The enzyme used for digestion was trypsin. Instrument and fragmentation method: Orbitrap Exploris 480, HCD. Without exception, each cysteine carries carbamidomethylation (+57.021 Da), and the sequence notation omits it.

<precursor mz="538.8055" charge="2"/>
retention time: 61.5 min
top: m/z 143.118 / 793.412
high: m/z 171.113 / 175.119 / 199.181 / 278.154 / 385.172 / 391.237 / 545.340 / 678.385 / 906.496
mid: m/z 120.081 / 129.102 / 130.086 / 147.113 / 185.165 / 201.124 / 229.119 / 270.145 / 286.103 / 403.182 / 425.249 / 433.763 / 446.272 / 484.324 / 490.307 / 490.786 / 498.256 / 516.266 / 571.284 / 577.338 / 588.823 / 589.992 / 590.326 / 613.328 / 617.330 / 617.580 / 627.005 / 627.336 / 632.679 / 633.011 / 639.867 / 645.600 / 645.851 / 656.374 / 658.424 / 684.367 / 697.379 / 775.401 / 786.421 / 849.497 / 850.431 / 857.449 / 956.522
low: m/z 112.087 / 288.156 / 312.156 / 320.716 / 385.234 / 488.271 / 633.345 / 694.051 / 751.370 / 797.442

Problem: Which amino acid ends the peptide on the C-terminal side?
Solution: Lysine (K)

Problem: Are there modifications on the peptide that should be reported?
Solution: None to report.

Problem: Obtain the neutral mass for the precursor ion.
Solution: 1075.596 Da; that is (m/z − 1.00728) times 2.

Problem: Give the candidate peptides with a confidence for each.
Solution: GLIDTSVIMK
Confidence in the match: 99%
Other candidates: n/a

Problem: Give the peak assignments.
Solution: 143.118 [a2] | 793.412 [y7] | 678.385 [y6] | 906.496 [y8] | 171.113 [b2] | 278.154 [y2] | 391.237 [y3] | 403.182 [int DTSV] | 775.401 [y7-H2O] | 129.102 [y1-H2O] | 147.113 [y1] | 229.119 [int ID] | 577.338 [y5] | 201.124 [int ID-CO] | 270.145 [int TSV-H2O] | 490.307 [y4] | 130.086 [y1-NH3] | 288.156 [int TSV]
Looks chimeric with: FGGLKPDAAVIVATVR (3+, m/z 538.65): 175.119 [y1] | 446.272 [y4] | 545.340 [y5] | 658.424 [y6] | 857.449 [b9] | 956.522 [b10]